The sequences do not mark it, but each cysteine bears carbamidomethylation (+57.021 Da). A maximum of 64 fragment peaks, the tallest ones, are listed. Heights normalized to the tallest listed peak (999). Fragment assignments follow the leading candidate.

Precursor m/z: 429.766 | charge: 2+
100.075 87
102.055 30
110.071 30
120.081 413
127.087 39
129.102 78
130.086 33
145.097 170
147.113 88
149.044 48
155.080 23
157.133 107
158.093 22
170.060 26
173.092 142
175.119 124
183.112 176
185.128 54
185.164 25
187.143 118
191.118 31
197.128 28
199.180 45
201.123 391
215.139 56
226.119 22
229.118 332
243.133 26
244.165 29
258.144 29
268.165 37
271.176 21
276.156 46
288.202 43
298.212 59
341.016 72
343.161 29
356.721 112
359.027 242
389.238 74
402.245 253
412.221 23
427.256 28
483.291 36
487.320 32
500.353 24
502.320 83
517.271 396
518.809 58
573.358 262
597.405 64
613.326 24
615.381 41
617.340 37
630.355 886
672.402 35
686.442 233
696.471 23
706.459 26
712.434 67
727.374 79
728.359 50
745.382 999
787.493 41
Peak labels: 102.06 (Imm-E), 129.10 (y1-H2O), 130.09 (y1-NH3), 145.10 (a2), 147.11 (y1), 155.08 (b2-H2O), 173.09 (b2), 258.14 (y2-H2O), 268.17 (b3-H2O), 276.16 (y2), 389.24 (y3), 502.32 (y4), 573.36 (y5), 686.44 (y6), 712.43 (b7), 787.49 (y7)
Putative peptide: ATIALLEK 99%
PTMs: none | Explained intensity: 20% | Backbone bonds with an ion: 7 of 7 | Observed mass: 857.517 Da | Residues the ladder does not order: none

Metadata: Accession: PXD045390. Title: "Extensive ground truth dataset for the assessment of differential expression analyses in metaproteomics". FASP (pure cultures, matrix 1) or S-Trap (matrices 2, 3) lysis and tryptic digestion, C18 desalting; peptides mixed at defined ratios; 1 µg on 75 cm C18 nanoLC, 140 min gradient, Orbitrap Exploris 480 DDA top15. Proteolysis: trypsin. Instrument = Orbitrap Exploris 480; fragmentation = HCD.